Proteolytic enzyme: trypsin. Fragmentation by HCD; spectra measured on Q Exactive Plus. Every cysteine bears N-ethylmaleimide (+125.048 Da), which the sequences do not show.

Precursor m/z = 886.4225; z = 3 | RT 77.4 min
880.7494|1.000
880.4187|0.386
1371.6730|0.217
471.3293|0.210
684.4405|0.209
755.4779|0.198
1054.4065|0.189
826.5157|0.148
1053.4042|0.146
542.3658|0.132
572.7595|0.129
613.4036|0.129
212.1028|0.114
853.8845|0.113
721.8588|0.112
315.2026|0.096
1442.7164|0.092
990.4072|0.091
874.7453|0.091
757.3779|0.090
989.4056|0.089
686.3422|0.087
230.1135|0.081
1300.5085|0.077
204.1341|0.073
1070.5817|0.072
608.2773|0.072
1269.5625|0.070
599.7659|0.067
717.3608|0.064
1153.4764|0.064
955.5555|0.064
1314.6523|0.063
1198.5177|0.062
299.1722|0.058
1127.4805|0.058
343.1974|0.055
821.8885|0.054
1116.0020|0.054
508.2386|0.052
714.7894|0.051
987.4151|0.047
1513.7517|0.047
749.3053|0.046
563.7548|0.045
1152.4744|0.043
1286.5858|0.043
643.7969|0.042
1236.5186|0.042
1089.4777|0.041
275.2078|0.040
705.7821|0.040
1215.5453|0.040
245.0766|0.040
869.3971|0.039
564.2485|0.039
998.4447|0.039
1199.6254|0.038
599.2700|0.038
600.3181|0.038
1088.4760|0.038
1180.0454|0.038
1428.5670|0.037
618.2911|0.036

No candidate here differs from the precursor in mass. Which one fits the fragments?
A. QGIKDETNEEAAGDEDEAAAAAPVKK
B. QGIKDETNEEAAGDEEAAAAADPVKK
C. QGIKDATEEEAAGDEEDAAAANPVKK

QGIKDETNEEAAGDEDEAAAAAPVKK, option A.

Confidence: 99%
Fragment assignments:
* 275.21 = y2
* 471.33 = y4
* 542.37 = y5
* 613.40 = y6
* 684.44 = y7
* 755.48 = y8
* 826.52 = y9
* 955.56 = y10
* 1070.58 = y11
* 1199.63 = y12
* 600.32 = y12 2+
* 1314.65 = y13
* 1371.67 = y14
* 686.34 = y14 2+
* 1442.72 = y15
* 721.86 = y15 2+
* 1513.75 = y16
* 757.38 = y16 2+
* 1116.00 = y22 2+
* 1180.05 = y23 2+
* 299.17 = b3
* 508.24 = b9 2+
* 572.76 = b10 2+
* 1215.55 = b11
* 608.28 = b11 2+
* 1286.59 = b12
* 643.80 = b12 2+
* 987.42 = b19 2+
* 869.40 = b8-NH3
* 998.44 = b9-NH3
* 1127.48 = b10-NH3
* 563.75 = b10-H2O 2+
* 564.25 = b10-NH3 2+
* 1198.52 = b11-NH3
* 599.27 = b11-H2O 2+
* 599.77 = b11-NH3 2+
* 1269.56 = b12-NH3
* 880.42 = precursor-H2O 3+
* 880.75 = precursor-NH3 3+
* 245.08 = internal DE